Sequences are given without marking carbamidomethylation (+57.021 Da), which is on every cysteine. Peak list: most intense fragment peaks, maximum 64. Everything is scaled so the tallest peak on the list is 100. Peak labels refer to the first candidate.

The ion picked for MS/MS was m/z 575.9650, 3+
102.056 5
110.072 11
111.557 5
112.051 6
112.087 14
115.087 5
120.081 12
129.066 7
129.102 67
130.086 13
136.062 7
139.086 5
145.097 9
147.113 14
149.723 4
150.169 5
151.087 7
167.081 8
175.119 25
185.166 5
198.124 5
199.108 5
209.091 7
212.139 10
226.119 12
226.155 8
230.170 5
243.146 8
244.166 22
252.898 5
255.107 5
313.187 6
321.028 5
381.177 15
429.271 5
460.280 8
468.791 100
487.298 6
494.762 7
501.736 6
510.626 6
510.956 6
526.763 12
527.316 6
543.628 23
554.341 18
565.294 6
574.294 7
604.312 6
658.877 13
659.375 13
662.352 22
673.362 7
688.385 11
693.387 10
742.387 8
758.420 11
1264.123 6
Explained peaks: nothing assigned
Possible identities: no confident match
Observed mass: 1724.873 Da

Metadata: The sample under study is from Homo sapiens. Sample details: material: cultured cells (cell line). Acquisition instrument: Q Exactive HF.